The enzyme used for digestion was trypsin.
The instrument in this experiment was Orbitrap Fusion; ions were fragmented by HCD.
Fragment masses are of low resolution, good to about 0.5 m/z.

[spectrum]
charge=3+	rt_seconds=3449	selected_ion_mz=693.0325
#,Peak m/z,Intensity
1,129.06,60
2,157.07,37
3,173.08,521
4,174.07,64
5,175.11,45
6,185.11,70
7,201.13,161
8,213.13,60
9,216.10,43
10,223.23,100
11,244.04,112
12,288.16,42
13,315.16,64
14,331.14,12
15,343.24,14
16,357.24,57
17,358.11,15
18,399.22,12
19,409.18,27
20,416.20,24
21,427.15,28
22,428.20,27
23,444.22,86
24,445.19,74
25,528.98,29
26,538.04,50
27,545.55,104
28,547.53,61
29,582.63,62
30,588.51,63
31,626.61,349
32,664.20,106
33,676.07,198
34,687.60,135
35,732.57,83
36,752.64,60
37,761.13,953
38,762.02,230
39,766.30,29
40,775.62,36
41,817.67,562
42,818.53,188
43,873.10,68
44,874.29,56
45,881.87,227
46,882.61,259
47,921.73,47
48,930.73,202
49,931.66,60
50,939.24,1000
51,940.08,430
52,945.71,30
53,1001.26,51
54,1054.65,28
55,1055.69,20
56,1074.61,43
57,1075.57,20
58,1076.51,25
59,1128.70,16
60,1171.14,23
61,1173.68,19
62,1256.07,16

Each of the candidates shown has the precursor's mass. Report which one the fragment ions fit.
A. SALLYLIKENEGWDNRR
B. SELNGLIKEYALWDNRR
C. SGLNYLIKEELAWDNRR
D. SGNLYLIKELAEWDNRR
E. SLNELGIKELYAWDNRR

Answer: E (SLNELGIKELYAWDNRR). Matched ions (b and y): 6 for A, 12 for B, 9 for C, 6 for D and 17 for E.

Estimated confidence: confident, 99%
Peak annotations: 157.07 y1-H2O | 173.08 a2 | 201.13 b2 | 223.23 y3++ | 315.16 b3 | 331.14 y2 | 409.18 y6++ | 416.20 a4 | 427.15 b4-NH3 | 444.22 b4 | 545.55 y13+++ | 547.53 y8++ | 626.61 y15+++ | 664.20 y16+++ | 676.07 y10++ | 732.57 y11++ | 761.13 y12++ | 817.67 y13++ | 873.10 y14-H2O++ | 881.87 y14++ | 930.73 y15-NH3++ | 939.24 y15++ | 1076.51 y8-NH3